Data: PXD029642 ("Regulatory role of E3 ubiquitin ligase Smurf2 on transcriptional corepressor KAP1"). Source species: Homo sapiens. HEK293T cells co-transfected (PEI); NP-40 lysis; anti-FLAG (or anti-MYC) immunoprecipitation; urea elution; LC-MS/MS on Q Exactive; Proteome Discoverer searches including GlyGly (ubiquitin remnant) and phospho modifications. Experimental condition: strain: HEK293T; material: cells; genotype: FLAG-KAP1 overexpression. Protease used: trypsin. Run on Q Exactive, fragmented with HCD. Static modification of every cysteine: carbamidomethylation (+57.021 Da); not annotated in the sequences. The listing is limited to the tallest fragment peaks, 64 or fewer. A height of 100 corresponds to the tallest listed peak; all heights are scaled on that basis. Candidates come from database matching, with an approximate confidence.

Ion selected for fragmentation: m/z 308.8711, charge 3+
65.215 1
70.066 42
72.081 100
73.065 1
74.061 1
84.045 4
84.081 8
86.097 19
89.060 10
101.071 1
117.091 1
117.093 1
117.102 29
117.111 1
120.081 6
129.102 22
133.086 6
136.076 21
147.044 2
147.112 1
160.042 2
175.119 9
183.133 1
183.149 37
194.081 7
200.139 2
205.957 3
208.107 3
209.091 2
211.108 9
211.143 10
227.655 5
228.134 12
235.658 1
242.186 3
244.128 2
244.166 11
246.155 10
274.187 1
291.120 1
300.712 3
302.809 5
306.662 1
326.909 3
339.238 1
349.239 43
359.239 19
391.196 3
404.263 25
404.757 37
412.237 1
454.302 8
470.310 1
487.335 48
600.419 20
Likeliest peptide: VQPIKLAR 99%
Mods: none; Formula: C42H77N13O10; Mass error: -0.2 ppm; Cleavages seen: 6 of 7; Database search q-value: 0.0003; Protein match: Small ribosomal subunit protein eS28 (RPS28, P62857); Species: Homo sapiens; Order taken from the database: V1-Q2
Matched peaks:
175.119,y1 +R
246.155,y2 +A
359.239,y3 +L
487.335,y4 +K
600.419,y5 +I
300.712,y5++
349.239,y6++ +P
228.134,b2 +VQ
470.310,y4-NH3
235.658,y4-NH3++
404.757,y7-NH3++
211.108,b2-NH3
200.139,a2
183.149,PI-CO internal
211.143,PI internal
242.186,IK internal
339.238,PIK internal
70.066,immonium P
72.081,immonium V
84.045,immonium Q-NH3
84.081,immonium K-NH3
86.097,immonium L/I
101.071,immonium Q